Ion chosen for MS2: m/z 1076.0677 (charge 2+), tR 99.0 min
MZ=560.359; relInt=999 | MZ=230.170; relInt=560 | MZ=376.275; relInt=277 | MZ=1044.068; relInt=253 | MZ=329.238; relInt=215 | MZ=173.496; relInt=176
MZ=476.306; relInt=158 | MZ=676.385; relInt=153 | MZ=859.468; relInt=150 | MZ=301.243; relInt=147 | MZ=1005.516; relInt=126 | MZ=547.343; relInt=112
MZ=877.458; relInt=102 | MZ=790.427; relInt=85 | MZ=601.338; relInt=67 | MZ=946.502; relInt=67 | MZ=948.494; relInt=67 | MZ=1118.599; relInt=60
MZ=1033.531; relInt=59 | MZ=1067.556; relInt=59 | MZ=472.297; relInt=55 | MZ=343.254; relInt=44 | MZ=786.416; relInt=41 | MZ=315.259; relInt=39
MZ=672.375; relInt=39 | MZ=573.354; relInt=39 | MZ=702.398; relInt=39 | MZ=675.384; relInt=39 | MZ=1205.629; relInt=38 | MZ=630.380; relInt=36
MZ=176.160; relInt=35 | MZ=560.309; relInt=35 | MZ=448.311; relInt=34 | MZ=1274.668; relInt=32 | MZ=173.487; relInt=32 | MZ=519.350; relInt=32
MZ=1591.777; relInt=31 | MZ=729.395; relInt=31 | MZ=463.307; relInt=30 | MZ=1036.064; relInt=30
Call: [TMT6plex]-VFAENSAGLSSPSDPSK[TMT6plex] [firm]
Mods: a TMT 6/10/11-plex tag on the N-terminus and a TMT 6/10/11-plex tag on K17
Chemical formula: C88[13C]8H153N21[15N]2O32
Matched intensity: 79%
Measured neutral mass: 2150.121 Da
Fragment assignments:
MZ=560.359; relInt=999; ann=y3 | MZ=230.170; relInt=560; ann=tag ion | MZ=376.275; relInt=277; ann=y1 | MZ=1044.068; relInt=253; ann=none | MZ=329.238; relInt=215; ann=b1 | MZ=173.496; relInt=176; ann=none
MZ=476.306; relInt=158; ann=b2 | MZ=676.385; relInt=153; ann=b4 | MZ=859.468; relInt=150; ann=y6 | MZ=301.243; relInt=147; ann=a1 | MZ=1005.516; relInt=126; ann=b8 | MZ=547.343; relInt=112; ann=b3
MZ=877.458; relInt=102; ann=b6 | MZ=790.427; relInt=85; ann=b5 | MZ=601.338; relInt=67; ann=none | MZ=946.502; relInt=67; ann=y7 | MZ=948.494; relInt=67; ann=b7 | MZ=1118.599; relInt=60; ann=b9
MZ=1033.531; relInt=59; ann=y8 | MZ=1067.556; relInt=59; ann=precursor-17^2+ | MZ=472.297; relInt=55; ann=none | MZ=343.254; relInt=44; ann=none | MZ=786.416; relInt=41; ann=none | MZ=315.259; relInt=39; ann=none
MZ=672.375; relInt=39; ann=none | MZ=573.354; relInt=39; ann=none | MZ=702.398; relInt=39; ann=none | MZ=675.384; relInt=39; ann=y4 | MZ=1205.629; relInt=38; ann=b10 | MZ=630.380; relInt=36; ann=none
MZ=176.160; relInt=35; ann=none | MZ=560.309; relInt=35; ann=none | MZ=448.311; relInt=34; ann=a2 | MZ=1274.668; relInt=32; ann=y11 | MZ=173.487; relInt=32; ann=none | MZ=519.350; relInt=32; ann=a3
MZ=1591.777; relInt=31; ann=b14 | MZ=729.395; relInt=31; ann=none | MZ=463.307; relInt=30; ann=y2 | MZ=1036.064; relInt=30; ann=none

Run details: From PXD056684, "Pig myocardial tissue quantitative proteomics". Derived from Sus scrofa domesticus. Experimental condition: strain: Large White; material: myocardial tissue. The digest was prepared with trypsin. Fragmentation by HCD; spectra measured on Orbitrap Fusion.